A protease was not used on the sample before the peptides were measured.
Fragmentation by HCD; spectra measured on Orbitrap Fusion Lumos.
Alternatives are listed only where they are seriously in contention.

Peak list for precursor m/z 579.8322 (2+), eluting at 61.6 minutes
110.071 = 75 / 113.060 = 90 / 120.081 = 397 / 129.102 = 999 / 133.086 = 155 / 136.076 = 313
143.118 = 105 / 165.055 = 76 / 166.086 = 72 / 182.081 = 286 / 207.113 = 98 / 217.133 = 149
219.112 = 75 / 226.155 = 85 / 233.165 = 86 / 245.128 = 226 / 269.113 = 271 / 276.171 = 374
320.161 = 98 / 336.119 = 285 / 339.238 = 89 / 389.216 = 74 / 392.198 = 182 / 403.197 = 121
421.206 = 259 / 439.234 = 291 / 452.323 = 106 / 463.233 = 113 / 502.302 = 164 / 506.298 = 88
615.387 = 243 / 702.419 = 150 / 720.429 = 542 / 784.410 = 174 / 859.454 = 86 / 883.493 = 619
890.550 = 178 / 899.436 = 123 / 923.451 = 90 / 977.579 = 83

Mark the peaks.
y7 883.493
y6 720.429
immonium F 120.081
b2 276.171
immonium Y 136.076
b3 439.234
y1 182.081
y2 269.113
b7 890.550
YPKL internal 502.302
y6-H2O 702.419
PKLI internal 452.323
PKL internal 339.238
y8 2+ 506.298
PK internal 226.155
b8 977.579
KYP internal 389.216

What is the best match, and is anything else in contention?
FKYPKLISY [confident]

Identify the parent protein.
Epoxide hydrolase 1 (EPHX1, P07099), residues 415 to 423.

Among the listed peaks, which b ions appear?
b2, b3, b7 and b8.